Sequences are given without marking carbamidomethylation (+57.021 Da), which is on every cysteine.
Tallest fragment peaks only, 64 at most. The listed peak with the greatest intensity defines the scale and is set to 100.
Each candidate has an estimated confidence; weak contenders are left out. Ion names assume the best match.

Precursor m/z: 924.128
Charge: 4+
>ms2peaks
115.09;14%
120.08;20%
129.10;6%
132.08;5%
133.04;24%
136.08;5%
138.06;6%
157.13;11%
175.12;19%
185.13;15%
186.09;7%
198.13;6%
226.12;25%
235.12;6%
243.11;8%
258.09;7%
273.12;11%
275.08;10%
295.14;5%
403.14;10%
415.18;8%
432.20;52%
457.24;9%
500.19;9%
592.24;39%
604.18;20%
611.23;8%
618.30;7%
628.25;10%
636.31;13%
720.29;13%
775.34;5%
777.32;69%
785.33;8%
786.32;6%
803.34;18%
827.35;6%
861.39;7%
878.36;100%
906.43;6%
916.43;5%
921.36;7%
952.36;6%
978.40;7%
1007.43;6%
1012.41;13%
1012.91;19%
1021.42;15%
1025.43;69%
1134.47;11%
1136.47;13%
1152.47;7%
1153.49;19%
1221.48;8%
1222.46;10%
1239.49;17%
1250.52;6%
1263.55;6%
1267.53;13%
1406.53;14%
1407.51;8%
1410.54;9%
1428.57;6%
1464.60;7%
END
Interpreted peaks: y7 878.36; y6 777.32; y8 1025.43; y3 432.20; y4 592.24; PQ internal 226.12; Imm-C(cam) 133.04; Imm-F 120.08; PCACD internal 604.18; y9 1153.49; b19-NH3++ 1012.91; y1 175.12; b8 803.34; b19++ 1021.42; b2 185.13; b13 1406.53; b19-H2O++ 1012.41; y9-NH3 1136.47; PHNSLS internal 636.31; y10 1267.53; y5 720.29; a2 157.13; SGQ internal 273.12; QCN internal 403.14; PQCNQ internal 628.25; CN internal 275.08; y11-NH3 1410.54; b5 457.24; PQCN internal 500.19; b8-H2O 785.33; y3-NH3 415.18; NQ internal 243.11; GQ internal 186.09; b17++ 921.36; PC internal 258.09; PH internal 235.12; y8-H2O 1007.43; PQ-CO internal 198.13; a8 775.34
Candidates:
1. LASGQGCEPCACDPHNSLSPQCNQFTGQCPCR | 0.90
PTMs: only the fixed ones | Molecular formula: C145H225N49O53S6 | Calculated mass: 3692.4742 Da | Matched intensity: 80% | Bonds covered: 15 of 31 | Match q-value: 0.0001 | Order not shown by the fragments: L1-A2, S3-Q5, G6-E8, P9-D13, P14-S17, L18-S19, P20-C22, P30-C31

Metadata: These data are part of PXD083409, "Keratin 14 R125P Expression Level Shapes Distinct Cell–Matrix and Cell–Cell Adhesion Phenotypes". The sample comes from Homo sapiens. Sample details: material: integrin adhesion complexes from keratinocytes; time: 72 h culture; extract: DTBP-crosslinked integrin adhesion complex isolation, in-gel trypsin digestion. Proteolysis: trypsin. Tandem mass spectra were obtained on Q Exactive HF.